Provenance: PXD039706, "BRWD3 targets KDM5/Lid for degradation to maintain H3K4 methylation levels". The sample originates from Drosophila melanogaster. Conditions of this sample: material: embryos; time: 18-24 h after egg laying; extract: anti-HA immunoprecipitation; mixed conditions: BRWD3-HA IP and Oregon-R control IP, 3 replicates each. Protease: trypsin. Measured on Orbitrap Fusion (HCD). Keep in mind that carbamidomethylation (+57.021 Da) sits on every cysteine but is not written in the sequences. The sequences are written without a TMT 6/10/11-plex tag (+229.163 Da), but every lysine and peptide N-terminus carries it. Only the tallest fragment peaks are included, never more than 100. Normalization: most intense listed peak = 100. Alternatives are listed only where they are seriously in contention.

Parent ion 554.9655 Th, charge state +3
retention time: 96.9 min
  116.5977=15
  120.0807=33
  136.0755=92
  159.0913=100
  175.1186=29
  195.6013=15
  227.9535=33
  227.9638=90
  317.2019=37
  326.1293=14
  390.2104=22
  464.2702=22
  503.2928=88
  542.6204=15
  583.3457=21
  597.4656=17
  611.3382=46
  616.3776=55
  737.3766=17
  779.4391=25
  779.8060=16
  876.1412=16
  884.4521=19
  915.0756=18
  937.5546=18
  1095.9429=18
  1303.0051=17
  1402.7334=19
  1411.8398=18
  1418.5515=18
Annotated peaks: 175.1186 is y1, 390.2104 is y3, 503.2928 is y4, 616.3776 is y5, 779.4391 is y6, 317.2019 is b1, 464.2702 is b2, 611.3382 is b3, 884.4521 is b5, 583.3457 is a3, 120.0807 is imm(F), 136.0755 is imm(Y), 159.0913 is imm(W)
ID: SFFWSYILQSR
Estimated confidence: very strong
Modifications: only the fixed ones | Monoisotopic mass: 1661.8769 Da | Matched intensity: 61% | Protein match: MIP05539p (Dmel\CG31195, Q8IN49) | Taxon: Drosophila melanogaster | Measured neutral mass: 1661.875 Da | Order taken from the database: W4-S5, Q9-S10